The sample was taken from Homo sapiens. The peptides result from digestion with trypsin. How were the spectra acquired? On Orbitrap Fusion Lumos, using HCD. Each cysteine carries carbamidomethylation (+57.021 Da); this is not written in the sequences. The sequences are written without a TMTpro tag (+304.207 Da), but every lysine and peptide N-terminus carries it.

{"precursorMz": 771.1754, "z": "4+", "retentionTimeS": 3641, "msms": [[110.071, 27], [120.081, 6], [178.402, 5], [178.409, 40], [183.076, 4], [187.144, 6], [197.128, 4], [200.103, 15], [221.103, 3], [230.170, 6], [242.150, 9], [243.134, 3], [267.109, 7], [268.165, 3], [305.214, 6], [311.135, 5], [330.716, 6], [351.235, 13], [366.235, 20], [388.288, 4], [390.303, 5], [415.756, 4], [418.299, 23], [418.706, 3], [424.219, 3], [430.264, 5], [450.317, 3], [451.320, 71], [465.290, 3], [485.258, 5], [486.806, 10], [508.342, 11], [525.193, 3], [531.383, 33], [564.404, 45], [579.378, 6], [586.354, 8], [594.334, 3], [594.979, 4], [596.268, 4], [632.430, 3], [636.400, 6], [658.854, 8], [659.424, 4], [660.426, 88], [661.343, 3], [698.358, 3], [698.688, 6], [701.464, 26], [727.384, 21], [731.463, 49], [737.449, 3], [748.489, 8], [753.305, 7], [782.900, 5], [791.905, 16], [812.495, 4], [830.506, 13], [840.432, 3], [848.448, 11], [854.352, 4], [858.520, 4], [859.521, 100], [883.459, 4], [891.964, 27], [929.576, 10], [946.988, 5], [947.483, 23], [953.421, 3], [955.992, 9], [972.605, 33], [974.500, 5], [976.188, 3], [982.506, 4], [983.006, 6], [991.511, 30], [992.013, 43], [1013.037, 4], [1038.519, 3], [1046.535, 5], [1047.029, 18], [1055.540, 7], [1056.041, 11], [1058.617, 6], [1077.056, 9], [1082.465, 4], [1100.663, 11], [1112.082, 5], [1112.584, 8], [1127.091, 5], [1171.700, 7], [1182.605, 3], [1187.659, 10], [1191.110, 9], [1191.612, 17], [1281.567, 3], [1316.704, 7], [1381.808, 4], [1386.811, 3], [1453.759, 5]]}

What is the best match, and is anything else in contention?
#1 LLEAQLQAQSLEHEEEVEHLK, probability 99%

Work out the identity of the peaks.
110.071	Imm-H
200.103	internal AQ
242.150	internal QL
243.134	internal LE
267.109	internal EH
305.214	intact tag
351.235	y3++
390.303	a1
415.756	y4++
418.299	b1
451.320	y1
465.290	y5++
485.258	y9+++
525.193	internal EHEE
531.383	b2
564.404	y2
594.334	y7++
594.979	y12+++
632.430	a3
658.854	y8++
660.426	b3
661.343	y14+++
701.464	y3
727.384	y9++
731.463	b4
782.900	y10-H2O++
791.905	y10++
812.495	y4-H2O
830.506	y4
848.448	y11++
859.521	b5
891.964	y12++
929.576	y5
946.988	y13-H2O++
947.483	y13-NH3++
955.992	y13++
972.605	b6
982.506	y14-H2O++
983.006	y14-NH3++
991.511	y14++
992.013	y14++ isotope
1046.535	y15-H2O++
1047.029	y15-NH3++
1055.540	y15++
1056.041	y15++ isotope
1058.617	y6
1077.056	b16++
1100.663	b7
1112.082	y16++
1112.584	y16++ isotope
1171.700	b8
1182.605	b18-NH3++
1187.659	y7
1191.110	b18++
1191.612	b18++ isotope
1316.704	y8
1453.759	y9

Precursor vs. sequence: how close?
The calculated value is m/z 771.1733, and the resulting error is +2.8 ppm.

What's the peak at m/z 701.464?
The peak at m/z 701.464 belongs to y3, i.e. the last 3 residues (HLK), charge 1+.

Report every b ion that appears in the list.
b1, b2, b3, b4, b5, b6, b7, b8, b16 and b18.